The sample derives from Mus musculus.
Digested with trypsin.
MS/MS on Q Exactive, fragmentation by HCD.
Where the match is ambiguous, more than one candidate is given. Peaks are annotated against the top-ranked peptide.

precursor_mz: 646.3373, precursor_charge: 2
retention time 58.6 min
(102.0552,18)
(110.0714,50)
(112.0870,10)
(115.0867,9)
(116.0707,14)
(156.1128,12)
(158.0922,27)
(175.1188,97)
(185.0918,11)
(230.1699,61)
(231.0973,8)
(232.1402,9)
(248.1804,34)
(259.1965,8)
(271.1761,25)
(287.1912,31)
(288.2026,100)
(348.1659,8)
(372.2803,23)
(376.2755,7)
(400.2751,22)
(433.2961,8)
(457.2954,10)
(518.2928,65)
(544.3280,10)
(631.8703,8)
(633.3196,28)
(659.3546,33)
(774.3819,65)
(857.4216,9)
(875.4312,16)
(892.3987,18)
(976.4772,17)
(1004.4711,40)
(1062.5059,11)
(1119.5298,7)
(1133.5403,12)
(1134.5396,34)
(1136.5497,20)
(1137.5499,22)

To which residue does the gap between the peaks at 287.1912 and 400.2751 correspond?
With a residue mass of 113.0841, leucine or isoleucine (L/I) matches the gap of 113.0839.

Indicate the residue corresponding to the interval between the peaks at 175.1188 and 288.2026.
The residue matching the gap of 113.0838 is leucine or isoleucine (L/I), residue mass 113.0841.

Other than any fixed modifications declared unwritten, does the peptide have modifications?
Yes, it bears a TMT 6/10/11-plex tag on the N-terminus.

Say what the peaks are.
* 175.1188 = y1
* 288.2026 = y2
* 518.2928 = y4
* 633.3196 = y5
* 892.3987 = y8
* 287.1912 = b1
* 400.2751 = b2
* 457.2954 = b3
* 544.3280 = b4
* 659.3546 = b5
* 774.3819 = b6
* 875.4312 = b7
* 1004.4711 = b8
* 158.0922 = y1-NH3
* 271.1761 = y2-NH3
* 857.4216 = b7-H2O
* 259.1965 = a1
* 372.2803 = a2
* 976.4772 = a8
* 231.0973 = int TE
* 102.0552 = Imm-E
* 112.0870 = Imm-R-NH3
* 230.1699 = intact tag

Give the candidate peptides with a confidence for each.
(tmt)-GIGSDDTELR
Chance of being right: 0.99
Other possibilities: none in contention